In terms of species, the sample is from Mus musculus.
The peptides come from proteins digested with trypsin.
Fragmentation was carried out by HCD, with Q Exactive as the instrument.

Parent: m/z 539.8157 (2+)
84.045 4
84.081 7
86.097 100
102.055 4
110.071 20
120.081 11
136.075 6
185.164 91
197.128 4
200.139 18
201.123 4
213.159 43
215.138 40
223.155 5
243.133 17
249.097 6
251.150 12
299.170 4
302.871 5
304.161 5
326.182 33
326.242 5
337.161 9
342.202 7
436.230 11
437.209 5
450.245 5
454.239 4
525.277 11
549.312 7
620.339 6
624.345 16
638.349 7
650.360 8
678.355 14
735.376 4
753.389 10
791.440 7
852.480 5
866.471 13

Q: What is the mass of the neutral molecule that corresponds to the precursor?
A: 1077.617 Da; that is (m/z − 1.00728) times 2.

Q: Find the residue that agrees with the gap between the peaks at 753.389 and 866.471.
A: The spacing comes out at 113.082. That corresponds to leucine or isoleucine (L/I), residue mass 113.084.

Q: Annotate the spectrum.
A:
m/z 326.18: y3
m/z 454.24: y4
m/z 525.28: y5
m/z 624.35: y6
m/z 753.39: y7
m/z 866.47: y8
m/z 213.16: b2
m/z 326.24: b3
m/z 436.23: y4-H2O
m/z 437.21: y4-NH3
m/z 304.16: y6-NH3²⁺
m/z 735.38: y7-H2O
m/z 185.16: a2
m/z 215.14: internal-LE-CO
m/z 223.16: internal-HL-CO
m/z 243.13: internal-LE
m/z 251.15: internal-HL
m/z 299.17: internal-VAQ
m/z 337.16: internal-AQH
m/z 342.20: internal-VLE
m/z 450.25: internal-AQHL
m/z 84.05: imm. E-H2O
m/z 86.10: imm. L/I
m/z 102.06: imm. E
m/z 110.07: imm. H

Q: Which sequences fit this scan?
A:
1. LVLEVAQHLG - very strong, 99%

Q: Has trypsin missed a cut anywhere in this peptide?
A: It has none.

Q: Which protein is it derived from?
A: ATP synthase F(1) complex catalytic subunit beta, mitochondrial (Atp5f1b, P56480), residues 95 to 104.

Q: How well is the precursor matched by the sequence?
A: From the calculated m/z, 539.8164, an error of -1.3 ppm follows.

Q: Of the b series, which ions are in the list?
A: b2 and b3.